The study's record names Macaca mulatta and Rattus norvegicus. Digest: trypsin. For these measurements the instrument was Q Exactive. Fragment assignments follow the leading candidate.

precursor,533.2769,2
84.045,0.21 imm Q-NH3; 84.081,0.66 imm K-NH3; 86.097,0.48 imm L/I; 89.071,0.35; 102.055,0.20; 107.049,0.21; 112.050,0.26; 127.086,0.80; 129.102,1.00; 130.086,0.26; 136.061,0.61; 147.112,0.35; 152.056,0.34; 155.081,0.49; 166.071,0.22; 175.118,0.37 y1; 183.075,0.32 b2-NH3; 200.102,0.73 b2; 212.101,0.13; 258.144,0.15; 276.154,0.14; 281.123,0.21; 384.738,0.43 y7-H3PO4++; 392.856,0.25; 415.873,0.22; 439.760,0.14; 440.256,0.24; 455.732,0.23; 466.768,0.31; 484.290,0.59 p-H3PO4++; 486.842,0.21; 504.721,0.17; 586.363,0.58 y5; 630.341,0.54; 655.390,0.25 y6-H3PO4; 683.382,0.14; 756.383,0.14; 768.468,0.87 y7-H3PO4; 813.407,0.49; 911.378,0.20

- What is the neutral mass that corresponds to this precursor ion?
  The neutral mass is 1064.539 Da, from (m/z − 1.00728) × 2.

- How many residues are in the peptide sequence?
  Number of residues: 9.

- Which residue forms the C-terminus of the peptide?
  Arginine (R).

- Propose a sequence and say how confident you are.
  AQLS[+79.9663]PSVKR - near certain

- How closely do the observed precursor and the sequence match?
  Since the calculated m/z is 533.2763, the error works out to +1.2 ppm.